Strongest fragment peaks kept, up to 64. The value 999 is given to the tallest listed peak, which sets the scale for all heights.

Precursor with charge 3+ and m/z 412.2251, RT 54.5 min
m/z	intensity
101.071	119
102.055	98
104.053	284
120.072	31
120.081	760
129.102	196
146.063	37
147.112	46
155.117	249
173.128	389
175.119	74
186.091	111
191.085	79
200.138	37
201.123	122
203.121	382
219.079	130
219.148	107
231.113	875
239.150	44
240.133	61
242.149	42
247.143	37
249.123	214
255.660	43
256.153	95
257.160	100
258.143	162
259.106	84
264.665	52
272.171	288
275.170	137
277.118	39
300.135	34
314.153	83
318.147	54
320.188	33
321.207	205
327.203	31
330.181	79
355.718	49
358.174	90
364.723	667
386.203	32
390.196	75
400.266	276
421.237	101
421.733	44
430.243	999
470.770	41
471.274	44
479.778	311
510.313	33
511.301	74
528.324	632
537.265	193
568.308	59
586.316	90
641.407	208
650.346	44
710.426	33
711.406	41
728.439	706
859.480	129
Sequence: EFVMSIQKPR
Confidence in the match: 0.99
Runners-up: none
Modifications: none | Share of listed intensity explained: 71% | Bonds covered: 8 of 9 | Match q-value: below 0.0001 | Source protein: 6-phosphogluconate dehydrogenase, decarboxylating (Mp_6g16320, A0AAF6BSN3) | Protein positions: 65-74 | Organism: Marchantia polymorpha | Residues whose order the peaks leave open: E1-F2
Explained peaks:
101.071	119	imm. Q
102.055	98	a1
104.053	284	imm. M
120.072	31	n/a
120.081	760	imm. F
129.102	196	n/a
146.063	37	n/a
147.112	46	n/a
155.117	249	n/a
173.128	389	internal SI-CO
175.119	74	y1
186.091	111	n/a
191.085	79	internal MS-CO
200.138	37	n/a
201.123	122	internal SI
203.121	382	n/a
219.079	130	internal MS
219.148	107	internal FV-CO
231.113	875	n/a
239.150	44	n/a
240.133	61	n/a
242.149	42	internal IQ
247.143	37	internal FV
249.123	214	a2
255.660	43	n/a
256.153	95	y4-NH3²⁺
257.160	100	n/a
258.143	162	n/a
259.106	84	b2-H2O
264.665	52	y4²⁺
272.171	288	y2
275.170	137	n/a
277.118	39	b2
300.135	34	internal VMS-H2O
314.153	83	n/a
318.147	54	internal VMS
320.188	33	y8³⁺
321.207	205	y5²⁺
327.203	31	n/a
330.181	79	n/a
355.718	49	y6-H2O²⁺
358.174	90	b3-H2O
364.723	667	y6²⁺
386.203	32	n/a
390.196	75	n/a
400.266	276	y3
421.237	101	y7-H2O²⁺
421.733	44	y7-NH3²⁺
430.243	999	y7²⁺
470.770	41	y8-H2O²⁺
471.274	44	y8-H2O²⁺ isotope
479.778	311	y8²⁺
510.313	33	y4-H2O
511.301	74	y4-NH3
528.324	632	y4
537.265	193	n/a
568.308	59	n/a
586.316	90	n/a
641.407	208	y5
650.346	44	n/a
710.426	33	y6-H2O
711.406	41	y6-NH3
728.439	706	y6
859.480	129	y7
Apparently also in the isolation window: AKGELSIFDQK [z=3] - 147.112 y1 | 200.138 b2 | 257.160 b3 | 275.170 y2 | 386.203 b4 | 390.196 y3 | 537.265 y4 | 586.316 b6 | 650.346 y5

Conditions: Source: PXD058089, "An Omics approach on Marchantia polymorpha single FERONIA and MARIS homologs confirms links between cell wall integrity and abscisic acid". The sample was obtained from Marchantia polymorpha. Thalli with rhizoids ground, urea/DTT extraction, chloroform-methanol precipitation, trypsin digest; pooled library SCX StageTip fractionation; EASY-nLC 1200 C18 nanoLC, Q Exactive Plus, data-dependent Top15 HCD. Sample conditions: run type: fraction series; material: thallus with rhizoids; pooled conditions: Tak-1, Tak-2, Mpfer-1, Mpmri-1; extract: strong cation exchange fractionation; fraction: SCX fraction 8. Proteolytic enzyme: trypsin. Spectra were recorded on Q Exactive Plus using HCD fragmentation.